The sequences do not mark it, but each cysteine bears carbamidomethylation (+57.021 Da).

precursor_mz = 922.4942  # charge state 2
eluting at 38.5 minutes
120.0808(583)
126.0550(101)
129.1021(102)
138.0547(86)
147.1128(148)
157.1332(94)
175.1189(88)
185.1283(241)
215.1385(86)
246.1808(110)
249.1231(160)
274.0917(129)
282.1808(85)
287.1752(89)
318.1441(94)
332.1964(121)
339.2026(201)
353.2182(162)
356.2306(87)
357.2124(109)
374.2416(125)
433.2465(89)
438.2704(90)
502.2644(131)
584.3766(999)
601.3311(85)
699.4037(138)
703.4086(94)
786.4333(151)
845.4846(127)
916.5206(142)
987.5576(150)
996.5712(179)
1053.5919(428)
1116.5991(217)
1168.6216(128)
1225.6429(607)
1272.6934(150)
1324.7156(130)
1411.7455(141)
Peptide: LAFTSVGDGPLSDPIQVK (confidence 0.99)
Modifications: none
Elemental formula: C83H134N20O27
Monoisotopic mass: 1842.9727 Da
Error: +0.6 ppm
Cleavages seen: 14 of 17
Source protein: Receptor-type tyrosine-protein phosphatase S (PTPRS, Q13332)
Position in protein: 502-519
Neutral mass: 1842.974 Da
Residues the ladder does not order: L1-A2, P10-L11, P14-I15
Fragment ions: 120.0808 Imm-F, 129.1021 y1-H2O+, 147.1128 y1+, 157.1332 a2+, 185.1283 b2+, 246.1808 y2+, 249.1231 int(FT), 332.1964 b3+, 339.2026 int(PIQ), 356.2306 y3-H2O+, 357.2124 y3-NH3+, 374.2416 y3+, 433.2465 b4+, 438.2704 int(PIQV), 502.2644 b5-H2O+, 584.3766 y5+, 601.3311 b6-H2O+, 699.4037 y6+, 786.4333 y7+, 996.5712 y9+, 1053.5919 y10+, 1168.6216 y11+, 1225.6429 y12+, 1324.7156 y13+, 1411.7455 y14+

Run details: Organism(s): Homo sapiens. MS2 fragmentation method: HCD.